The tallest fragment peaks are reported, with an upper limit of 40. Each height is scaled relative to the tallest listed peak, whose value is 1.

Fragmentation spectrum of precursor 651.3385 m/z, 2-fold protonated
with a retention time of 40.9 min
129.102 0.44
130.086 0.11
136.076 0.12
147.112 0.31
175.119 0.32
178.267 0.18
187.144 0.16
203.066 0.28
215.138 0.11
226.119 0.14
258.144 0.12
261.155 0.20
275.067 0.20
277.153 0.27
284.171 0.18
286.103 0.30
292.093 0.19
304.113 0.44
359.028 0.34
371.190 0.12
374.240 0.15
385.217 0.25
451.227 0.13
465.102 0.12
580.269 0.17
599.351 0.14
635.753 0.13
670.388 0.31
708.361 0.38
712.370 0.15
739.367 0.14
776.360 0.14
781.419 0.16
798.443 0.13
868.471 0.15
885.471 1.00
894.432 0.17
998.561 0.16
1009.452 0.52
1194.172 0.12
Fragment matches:
129.102,y1-H2O+
130.086,y1-NH3+
147.112,y1+
187.144,TL-CO internal
203.066,b2+
215.138,TL internal
284.171,y2+
286.103,b3-H2O+
304.113,b3+
385.217,y3+
599.351,y5+
670.388,y6+
781.419,y7-NH3+
798.443,y7+
885.471,y8+
998.561,y9+
Match: SDTLSQATLTHK - 0.99
Elemental formula: C54H92N16O21
Monoisotopic mass: 1300.6623 Da
Matched intensity: 49%
Bond coverage: 9 of 11
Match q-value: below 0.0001
Source protein: Rab proteins geranylgeranyltransferase component A (g.29930, A0A1B6F6G6)
Location: 447-458

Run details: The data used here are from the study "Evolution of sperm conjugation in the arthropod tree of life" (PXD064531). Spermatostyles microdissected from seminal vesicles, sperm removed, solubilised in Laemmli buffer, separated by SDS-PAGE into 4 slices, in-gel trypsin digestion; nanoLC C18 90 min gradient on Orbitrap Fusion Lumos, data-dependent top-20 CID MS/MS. Protease used: trypsin. Spectra from Orbitrap Fusion Lumos.